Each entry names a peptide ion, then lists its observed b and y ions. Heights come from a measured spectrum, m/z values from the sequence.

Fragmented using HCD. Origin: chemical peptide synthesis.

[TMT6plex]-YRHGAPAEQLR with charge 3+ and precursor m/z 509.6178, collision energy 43
175.12 (rel. int. 100) = y1; 275.17 (rel. int. 12) = b2²⁺; 288.20 (rel. int. 6) = y2; 357.20 (rel. int. 15) = y6²⁺; 372.21 (rel. int. 12) = b4²⁺;
393.23 (rel. int. 6) = b1; 407.73 (rel. int. 25) = b5²⁺; 416.26 (rel. int. 24) = y3; 456.26 (rel. int. 11) = b6²⁺; 489.76 (rel. int. 9) = y9²⁺;
491.77 (rel. int. 32) = b7²⁺; 545.30 (rel. int. 14) = y4; 549.33 (rel. int. 8) = b2; 556.30 (rel. int. 54) = b8²⁺; 616.34 (rel. int. 34) = y5;
620.33 (rel. int. 34) = b9²⁺; 713.39 (rel. int. 83) = y6; 784.43 (rel. int. 11) = y7; 841.45 (rel. int. 33) = y8; 978.51 (rel. int. 15) = y9

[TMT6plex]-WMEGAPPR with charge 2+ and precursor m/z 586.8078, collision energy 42
175.12 (rel. int. 64) = y1; 272.17 (rel. int. 19) = y2; 369.22 (rel. int. 62) = y3; 416.25 (rel. int. 62) = b1; 440.26 (rel. int. 9) = y4;
497.28 (rel. int. 72) = y5; 547.29 (rel. int. 32) = b2; 626.33 (rel. int. 15) = y6; 676.33 (rel. int. 30) = b3; 733.35 (rel. int. 100) = b4;
757.37 (rel. int. 32) = y7; 804.39 (rel. int. 66) = b5

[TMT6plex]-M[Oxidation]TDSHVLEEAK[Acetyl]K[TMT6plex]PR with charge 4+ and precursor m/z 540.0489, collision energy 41
175.12 (rel. int. 10) = y1; 272.17 (rel. int. 21) = y2; 315.22 (rel. int. 3) = y3²⁺; 400.27 (rel. int. 5) = y4²⁺; 409.19 (rel. int. 26) = b5²⁺;
435.79 (rel. int. 29) = y5²⁺; 458.72 (rel. int. 3) = b6²⁺; 478.25 (rel. int. 2) = b2; 493.29 (rel. int. 7) = y10³⁺; 500.31 (rel. int. 25) = y6²⁺;
522.31 (rel. int. 3) = y11³⁺; 560.65 (rel. int. 2) = y12³⁺; 564.83 (rel. int. 38) = y7²⁺; 593.28 (rel. int. 20) = b3; 621.37 (rel. int. 100) = y8²⁺;
629.43 (rel. int. 3) = y3; 670.91 (rel. int. 46) = y9²⁺; 680.31 (rel. int. 24) = b4; 739.44 (rel. int. 2) = y10²⁺; 799.54 (rel. int. 2) = y4;
817.37 (rel. int. 3) = b5; 870.57 (rel. int. 4) = y5; 999.61 (rel. int. 4) = y6; 1128.66 (rel. int. 3) = y7; 1241.74 (rel. int. 1) = y8

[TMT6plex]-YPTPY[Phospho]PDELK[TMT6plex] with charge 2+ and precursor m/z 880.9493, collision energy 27
376.28 (rel. int. 18) = y1; 393.23 (rel. int. 100) = b1; 489.36 (rel. int. 11) = y2; 490.29 (rel. int. 3) = b2; 585.79 (rel. int. 11) = y7²⁺;
591.33 (rel. int. 59) = b3; 618.40 (rel. int. 26) = y3; 684.84 (rel. int. 13) = y9²⁺; 830.48 (rel. int. 14) = y5; 931.42 (rel. int. 5) = b5;
1143.50 (rel. int. 9) = b7; 1170.56 (rel. int. 31) = y7; 1272.54 (rel. int. 4) = b8; 1368.66 (rel. int. 25) = y9; 1385.62 (rel. int. 3) = b9

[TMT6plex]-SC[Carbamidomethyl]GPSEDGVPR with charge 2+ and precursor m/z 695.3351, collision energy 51
175.12 (rel. int. 71) = y1; 272.17 (rel. int. 67) = y2; 317.20 (rel. int. 32) = b1; 371.24 (rel. int. 5) = y3; 428.26 (rel. int. 100) = y4;
477.23 (rel. int. 30) = b2; 534.25 (rel. int. 58) = b3; 543.29 (rel. int. 8) = y5; 631.31 (rel. int. 2) = b4; 672.33 (rel. int. 2) = y6;
718.34 (rel. int. 14) = b5; 759.36 (rel. int. 2) = y7; 847.38 (rel. int. 6) = b6; 856.42 (rel. int. 2) = y8; 913.44 (rel. int. 2) = y9;
962.41 (rel. int. 22) = b7; 1019.43 (rel. int. 6) = b8; 1073.47 (rel. int. 1) = y10

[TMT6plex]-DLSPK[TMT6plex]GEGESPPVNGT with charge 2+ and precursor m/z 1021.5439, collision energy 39
120.07 (rel. int. 1) = y1; 177.09 (rel. int. 3) = y2; 291.13 (rel. int. 5) = y3; 345.20 (rel. int. 100) = b1; 390.20 (rel. int. 2) = y4;
458.28 (rel. int. 40) = b2; 487.25 (rel. int. 21) = y5; 545.31 (rel. int. 56) = b3; 584.30 (rel. int. 67) = y6; 621.86 (rel. int. 24) = b8²⁺;
642.37 (rel. int. 2) = b4; 671.34 (rel. int. 3) = y7; 686.38 (rel. int. 69) = b9²⁺; 729.90 (rel. int. 53) = b10²⁺; 778.42 (rel. int. 22) = b11²⁺;
826.95 (rel. int. 5) = b12²⁺; 876.48 (rel. int. 5) = b13²⁺; 933.50 (rel. int. 3) = b14²⁺; 999.62 (rel. int. 8) = b5; 1056.65 (rel. int. 3) = b6;
1185.69 (rel. int. 7) = b7; 1242.71 (rel. int. 4) = b8; 1371.75 (rel. int. 12) = b9; 1458.78 (rel. int. 6) = b10

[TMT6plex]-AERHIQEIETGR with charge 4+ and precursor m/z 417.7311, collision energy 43
167.10 (rel. int. 3) = y3²⁺; 175.12 (rel. int. 50) = y1; 232.14 (rel. int. 34) = y2; 241.81 (rel. int. 9) = b4³⁺; 293.68 (rel. int. 48) = b3²⁺;
301.21 (rel. int. 9) = b1; 322.19 (rel. int. 5) = b6³⁺; 333.19 (rel. int. 78) = y3; 362.21 (rel. int. 100) = b4²⁺; 418.75 (rel. int. 49) = b5²⁺;
430.25 (rel. int. 19) = b2; 462.23 (rel. int. 74) = y4; 482.78 (rel. int. 65) = b6²⁺; 547.30 (rel. int. 32) = b7²⁺; 575.31 (rel. int. 10) = y5;
586.35 (rel. int. 36) = b3; 704.36 (rel. int. 3) = y6; 723.41 (rel. int. 7) = b4; 836.49 (rel. int. 3) = b5

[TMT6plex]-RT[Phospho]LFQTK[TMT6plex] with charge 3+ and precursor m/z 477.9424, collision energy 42
193.64 (rel. int. 46) = b1²⁺; 239.17 (rel. int. 5) = y2²⁺; 284.15 (rel. int. 56) = b2²⁺; 303.19 (rel. int. 1) = y3²⁺; 340.69 (rel. int. 5) = b3²⁺;
376.28 (rel. int. 80) = y1; 386.27 (rel. int. 10) = b1; 414.22 (rel. int. 3) = b4²⁺; 477.32 (rel. int. 100) = y2; 605.38 (rel. int. 38) = y3;
752.45 (rel. int. 14) = y4; 865.53 (rel. int. 8) = y5